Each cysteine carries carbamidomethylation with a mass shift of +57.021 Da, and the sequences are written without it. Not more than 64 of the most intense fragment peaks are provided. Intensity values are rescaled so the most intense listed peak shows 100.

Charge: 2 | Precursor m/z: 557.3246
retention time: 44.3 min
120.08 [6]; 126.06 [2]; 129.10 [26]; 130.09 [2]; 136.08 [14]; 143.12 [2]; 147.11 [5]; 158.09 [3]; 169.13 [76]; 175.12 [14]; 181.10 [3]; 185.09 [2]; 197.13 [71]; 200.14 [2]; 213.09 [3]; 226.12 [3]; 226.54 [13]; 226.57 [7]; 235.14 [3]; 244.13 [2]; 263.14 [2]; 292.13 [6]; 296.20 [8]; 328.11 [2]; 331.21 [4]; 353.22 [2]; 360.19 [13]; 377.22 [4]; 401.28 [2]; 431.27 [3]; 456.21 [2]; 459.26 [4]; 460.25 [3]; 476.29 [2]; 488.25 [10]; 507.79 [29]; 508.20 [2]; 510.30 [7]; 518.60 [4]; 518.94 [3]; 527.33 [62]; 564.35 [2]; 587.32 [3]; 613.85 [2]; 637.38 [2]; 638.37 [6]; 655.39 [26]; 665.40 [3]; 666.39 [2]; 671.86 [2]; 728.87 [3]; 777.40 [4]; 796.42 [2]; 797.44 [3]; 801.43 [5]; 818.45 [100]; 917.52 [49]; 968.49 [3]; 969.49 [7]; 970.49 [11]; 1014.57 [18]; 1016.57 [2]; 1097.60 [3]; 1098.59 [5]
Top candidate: VPVYQPVGVR, 99%
Modifications: none | Elemental formula: C52H84N14O13 | Theoretical neutral mass: 1112.6342 Da | Mass error: +0.4 ppm | Source protein: ABC-type dipeptide transport system, periplasmic component (Ferpe_0761, H9UBI5) | Position in protein: 579-588 | Species: Fervidobacterium pennivorans | Neutral mass: 1112.635 Da | Specificity: one end was not made by the enzyme
Explained peaks:
immonium Y 136.08
y1-NH3 158.09
a2 169.13
y1 175.12
b2 197.13
int. QP 226.12
int. VY-CO 235.14
int. VY 263.14
int. YQ 292.13
b3 296.20
y3 331.21
int. PVGV 353.22
int. PVY 360.19
a4 431.27
b4 459.26
int. PVYQ 488.25
y9²⁺ 507.79
y5-NH3 510.30
y5 527.33
b5 587.32
y6-NH3 638.37
y6 655.39
y7-NH3 801.43
y7 818.45
y8 917.52
y9 1014.57

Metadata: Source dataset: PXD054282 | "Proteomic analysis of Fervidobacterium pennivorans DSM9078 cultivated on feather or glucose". Organism(s): Fervidobacterium pennivorans DSM 9078. Sample details: strain: DSM 9078; genome: CP003260. Digestion protease: trypsin. Instrument = Orbitrap Exploris 480.